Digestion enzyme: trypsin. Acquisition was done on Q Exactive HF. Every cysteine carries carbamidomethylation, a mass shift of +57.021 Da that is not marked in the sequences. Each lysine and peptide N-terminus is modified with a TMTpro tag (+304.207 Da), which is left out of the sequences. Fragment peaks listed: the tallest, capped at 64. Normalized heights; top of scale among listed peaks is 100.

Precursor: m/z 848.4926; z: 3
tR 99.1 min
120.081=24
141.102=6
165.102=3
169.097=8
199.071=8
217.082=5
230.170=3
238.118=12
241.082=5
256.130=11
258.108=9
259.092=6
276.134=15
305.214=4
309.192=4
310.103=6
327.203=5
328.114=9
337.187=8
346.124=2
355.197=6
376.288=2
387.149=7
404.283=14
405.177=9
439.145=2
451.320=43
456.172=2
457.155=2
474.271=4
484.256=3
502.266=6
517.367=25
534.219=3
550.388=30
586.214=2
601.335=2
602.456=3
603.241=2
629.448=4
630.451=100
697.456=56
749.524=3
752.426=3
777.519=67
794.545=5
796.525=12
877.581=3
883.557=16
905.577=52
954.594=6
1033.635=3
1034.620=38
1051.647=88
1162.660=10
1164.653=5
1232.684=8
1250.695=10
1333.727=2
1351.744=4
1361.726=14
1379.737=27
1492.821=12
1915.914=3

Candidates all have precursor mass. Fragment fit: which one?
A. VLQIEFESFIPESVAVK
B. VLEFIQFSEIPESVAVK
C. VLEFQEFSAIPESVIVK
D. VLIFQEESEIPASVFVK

Choice D, VLIFQEESEIPASVFVK.

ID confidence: firm
Identified fragments:
630.451,b3
1051.647,y7
777.519,b4
697.456,y3
905.577,b5
451.320,y1
1034.620,b6
550.388,y2
1379.737,b9
517.367,b2
120.081,immonium F
883.557,y5
276.134,internal-FQ
1361.726,b9-H2O
404.283,b1
796.525,y4
238.118,internal-PAS-H2O
1492.821,b10
256.130,internal-PAS
1250.695,b8
328.114,internal-EES-H2O
405.177,internal-FQE
258.108,internal-QE
1232.684,b8-H2O
169.097,internal-PA
199.071,internal-ES-H2O
387.149,internal-QEE
954.594,y6
502.266,internal-PASVF
141.102,internal-PA-CO
355.197,internal-PASV
259.092,internal-EE
241.082,internal-EE-H2O
217.082,internal-ES
1351.744,a9
305.214,whole tag
534.219,internal-FQEE
877.581,a5
602.456,a3
749.524,a4
1033.635,y7-H2O
601.335,internal-PASVFV
346.124,internal-EES
376.288,a1